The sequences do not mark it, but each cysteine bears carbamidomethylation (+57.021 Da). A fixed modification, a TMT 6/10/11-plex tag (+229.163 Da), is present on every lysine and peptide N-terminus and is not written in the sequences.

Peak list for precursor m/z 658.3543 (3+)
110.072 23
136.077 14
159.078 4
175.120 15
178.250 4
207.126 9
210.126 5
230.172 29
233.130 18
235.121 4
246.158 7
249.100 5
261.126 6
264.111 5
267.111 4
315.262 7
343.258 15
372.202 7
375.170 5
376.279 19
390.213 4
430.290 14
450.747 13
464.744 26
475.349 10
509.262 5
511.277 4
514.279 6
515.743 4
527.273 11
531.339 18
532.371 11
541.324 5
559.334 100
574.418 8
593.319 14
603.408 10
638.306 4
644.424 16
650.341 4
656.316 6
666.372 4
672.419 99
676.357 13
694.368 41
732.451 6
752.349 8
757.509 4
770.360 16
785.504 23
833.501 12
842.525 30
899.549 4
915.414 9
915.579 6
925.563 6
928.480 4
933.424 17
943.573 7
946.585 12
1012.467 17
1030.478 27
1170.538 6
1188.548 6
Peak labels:
* 175.120 = y1 +R
* 246.158 = y2 +A
* 527.273 = y4 +H[Oxidation]Q
* 656.316 = y5 +E
* 770.360 = y6 +N
* 933.424 = y7 +Y
* 1030.478 = y8 +P
* 515.743 = y8^2
* 1188.548 = y10 +GT
* 343.258 = b1 +L
* 430.290 = b2 +S
* 559.334 = b3 +E
* 672.419 = b4 +L
* 785.504 = b5 +I
* 842.525 = b6 +G
* 943.573 = b7 +T
* 509.262 = y4-H2O
* 638.306 = y5-H2O
* 752.349 = y6-H2O
* 915.414 = y7-H2O
* 1012.467 = y8-H2O
* 1170.538 = y10-H2O
* 541.324 = b3-H2O
* 925.563 = b7-H2O
* 315.262 = a1
* 531.339 = a3
* 644.424 = a4
* 757.509 = a5
* 915.579 = a7
* 159.078 = GT internal
* 233.130 = PY-CO internal
* 261.126 = PY internal
* 375.170 = PYN internal
* 110.072 = H immonium
* 136.077 = Y immonium
* 230.172 = tag ion
Candidate: LSELIGTPYNEH[Oxidation]QAR
Estimated probability: 0.35
Lower-ranked matches: anything else, 0.65

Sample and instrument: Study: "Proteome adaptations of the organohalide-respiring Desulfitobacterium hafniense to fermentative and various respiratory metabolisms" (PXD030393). Organism of origin: Desulfitobacterium hafniense DCB-2. The sample: strain: DCB-2; material: cells; extract: OFF-Gel peptide fraction; fraction: 05. The peptides result from digestion with trypsin. MS/MS on Orbitrap Fusion Lumos, fragmentation by HCD.